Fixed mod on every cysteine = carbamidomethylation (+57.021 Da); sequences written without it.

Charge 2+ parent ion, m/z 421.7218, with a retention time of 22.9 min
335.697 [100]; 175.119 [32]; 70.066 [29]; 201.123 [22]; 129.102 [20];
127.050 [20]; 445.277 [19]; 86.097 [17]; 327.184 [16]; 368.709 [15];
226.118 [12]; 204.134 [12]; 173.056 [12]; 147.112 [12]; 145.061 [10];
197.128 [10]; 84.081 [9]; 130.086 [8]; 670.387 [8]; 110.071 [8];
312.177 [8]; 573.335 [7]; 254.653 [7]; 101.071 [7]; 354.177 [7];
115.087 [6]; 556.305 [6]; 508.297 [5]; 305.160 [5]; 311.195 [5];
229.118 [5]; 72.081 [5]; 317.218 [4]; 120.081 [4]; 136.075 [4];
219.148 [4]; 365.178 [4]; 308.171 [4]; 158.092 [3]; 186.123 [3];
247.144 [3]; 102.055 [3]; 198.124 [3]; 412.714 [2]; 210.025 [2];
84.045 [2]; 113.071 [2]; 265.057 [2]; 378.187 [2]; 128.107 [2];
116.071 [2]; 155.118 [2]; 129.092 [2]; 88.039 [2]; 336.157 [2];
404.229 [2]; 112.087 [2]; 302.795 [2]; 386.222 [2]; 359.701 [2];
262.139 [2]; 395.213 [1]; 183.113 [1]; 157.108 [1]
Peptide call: GDPQGALGK
Certainty: almost certain, 99%
Alternative assignments: none
Elemental formula: C35H59N11O13 | Calculated monoisotopic mass: 841.4294 Da | Precursor mass error: -0.4 ppm | Backbone bonds with an ion: 6 of 8 | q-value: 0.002 | Protein match: Epiplakin (Eppk1, Q8R0W0) | Protein positions: 2511-2519
Peaks accounted for:
335.697 [100] [y7++]; 175.119 [32] [?]; 70.066 [29] [imm(P)]; 201.123 [22] [?]; 129.102 [20] [y1-H2O];
127.050 [20] [?]; 445.277 [19] [y5]; 86.097 [17] [imm(L/I)]; 327.184 [16] [y7-NH3++]; 368.709 [15] [?];
226.118 [12] [int(PQ)]; 204.134 [12] [y2]; 173.056 [12] [b2]; 147.112 [12] [y1]; 145.061 [10] [a2];
197.128 [10] [?]; 84.081 [9] [imm(K-NH3)]; 130.086 [8] [y1-NH3]; 670.387 [8] [y7]; 110.071 [8] [?];
312.177 [8] [?]; 573.335 [7] [y6]; 254.653 [7] [?]; 101.071 [7] [imm(Q)]; 354.177 [7] [int(PQGA)];
115.087 [6] [?]; 556.305 [6] [y6-NH3]; 508.297 [5] [?]; 305.160 [5] [?]; 311.195 [5] [?];
229.118 [5] [?]; 72.081 [5] [?]; 317.218 [4] [y3]; 120.081 [4] [?]; 136.075 [4] [?];
219.148 [4] [?]; 365.178 [4] [?]; 308.171 [4] [?]; 158.092 [3] [?]; 186.123 [3] [y2-H2O];
247.144 [3] [?]; 102.055 [3] [?]; 198.124 [3] [int(PQ-CO)]; 412.714 [2] [p-H2O++]; 210.025 [2] [?];
84.045 [2] [imm(Q-NH3)]; 113.071 [2] [?]; 265.057 [2] [?]; 378.187 [2] [?]; 128.107 [2] [?];
116.071 [2] [?]; 155.118 [2] [?]; 129.092 [2] [?]; 88.039 [2] [imm(D)]; 336.157 [2] [?];
404.229 [2] [?]; 112.087 [2] [?]; 302.795 [2] [?]; 386.222 [2] [?]; 359.701 [2] [?];
262.139 [2] [?]; 395.213 [1] [?]; 183.113 [1] [?]; 157.108 [1] [?]

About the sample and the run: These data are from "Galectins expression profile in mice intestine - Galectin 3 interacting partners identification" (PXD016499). Species: Mus musculus. Conditions of this sample: strain: C57BL/6; material: jejunum enterocytes. For digestion, trypsin was used. Ion dissociation was performed by HCD.